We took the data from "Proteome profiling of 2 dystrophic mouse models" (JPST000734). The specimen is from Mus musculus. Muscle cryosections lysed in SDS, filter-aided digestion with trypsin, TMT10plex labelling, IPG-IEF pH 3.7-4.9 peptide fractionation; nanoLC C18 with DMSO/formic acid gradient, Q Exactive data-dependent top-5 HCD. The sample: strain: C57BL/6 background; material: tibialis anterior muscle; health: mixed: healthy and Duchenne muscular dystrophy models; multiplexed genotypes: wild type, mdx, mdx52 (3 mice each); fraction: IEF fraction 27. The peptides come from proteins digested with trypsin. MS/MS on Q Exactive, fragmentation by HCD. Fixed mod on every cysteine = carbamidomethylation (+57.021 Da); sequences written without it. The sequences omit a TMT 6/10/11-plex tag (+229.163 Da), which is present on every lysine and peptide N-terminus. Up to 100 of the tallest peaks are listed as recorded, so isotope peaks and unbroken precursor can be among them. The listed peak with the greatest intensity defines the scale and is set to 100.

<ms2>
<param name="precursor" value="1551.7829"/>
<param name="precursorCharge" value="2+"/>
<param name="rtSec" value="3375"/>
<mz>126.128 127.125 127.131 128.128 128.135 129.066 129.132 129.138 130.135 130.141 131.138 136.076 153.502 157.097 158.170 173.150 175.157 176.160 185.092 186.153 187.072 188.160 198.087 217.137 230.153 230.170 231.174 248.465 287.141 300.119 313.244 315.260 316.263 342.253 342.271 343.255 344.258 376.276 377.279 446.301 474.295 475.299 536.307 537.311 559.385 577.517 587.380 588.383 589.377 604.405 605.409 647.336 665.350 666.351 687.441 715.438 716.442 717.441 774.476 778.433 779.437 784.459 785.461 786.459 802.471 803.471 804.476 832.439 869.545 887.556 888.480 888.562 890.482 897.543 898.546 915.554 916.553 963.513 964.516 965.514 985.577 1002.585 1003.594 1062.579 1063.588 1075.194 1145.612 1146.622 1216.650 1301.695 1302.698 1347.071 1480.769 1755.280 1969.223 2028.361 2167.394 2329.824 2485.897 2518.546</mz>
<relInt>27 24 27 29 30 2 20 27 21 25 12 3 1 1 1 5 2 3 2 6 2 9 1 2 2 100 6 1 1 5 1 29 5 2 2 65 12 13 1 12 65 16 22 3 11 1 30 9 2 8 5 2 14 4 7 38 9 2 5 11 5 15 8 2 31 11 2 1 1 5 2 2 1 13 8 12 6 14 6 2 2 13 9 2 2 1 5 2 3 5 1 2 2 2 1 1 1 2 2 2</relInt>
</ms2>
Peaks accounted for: whole tag at 230.170; b(2) at 474.295; b(1) at 343.255; b(4) at 715.438; b(5) at 802.471; reporter at 128.135; b(3) at 587.380; a(1) at 315.260; reporter at 128.128; reporter at 129.138; reporter at 127.131; reporter at 126.128; reporter at 130.141; reporter at 127.125; y(2) at 536.307; reporter at 130.135; reporter at 129.132; b(2) 13C at 475.299; b(5)-H2O at 784.459; y(3) at 665.350; y(6) at 963.513; y(1) at 376.276; b(7) at 1002.585; b(6)-H2O at 897.543; b(1) 13C at 344.258; b(6) at 915.554; a(2) at 446.301; reporter at 131.138; a(3) at 559.385; b(5) 13C at 803.471; y(4) at 778.433; b(7) 13C at 1003.594; b(3) 13C at 588.383; b(4) 13C at 716.442; b(5)-H2O 13C at 785.461; b(6)-H2O 13C at 898.546; a(4) at 687.441; b(6) 13C at 916.553; whole tag 13C at 231.174; y(6) 13C at 964.516; a(6) at 887.556; y(8)-CH4SO at 1145.612; a(1) 13C at 316.263; internal PSD at 300.119; a(5) at 774.476; b(10) at 1301.695; y(4) 13C at 779.437; y(3) 13C at 666.351; y(2) 13C at 537.311; y(9)-CH4SO at 1216.650; imm. Y at 136.076; a(6) 13C at 888.562; b(4) 13C2 at 717.441; y(3)-H2O at 647.336; internal SP at 185.092; b(5) 13C2 at 804.476; y(7) 13C at 1063.588; b(5)-H2O 13C2 at 786.459; y(8)-CH4SO 13C at 1146.622; y(11)-CH4SO at 1480.769; y(6) 13C2 at 965.514; y(7) at 1062.579; y(5)-H2O at 888.480; internal AG at 129.066; internal DA at 187.072; y(1) 13C at 377.279; b(10) 13C at 1302.698; internal VG at 157.097
Leading candidate: LMLQSISPSDAGEYTAM[Oxidation]VGQLECK (prob. 99%)
Mods: oxidation on M17
Chemical formula: C127[13C]8H222N30[15N]2O44S3
Explained intensity: 92%
Backbone bonds with an ion: 14 of 23
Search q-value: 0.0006
Source protein: Titin (Ttn, A2ASS6)
Location: 2857-2880
Organism: Mus musculus
Neutral mass: 3101.551 Da
Residues the ladder does not order: P8-D10, A11-M17, G19-Q20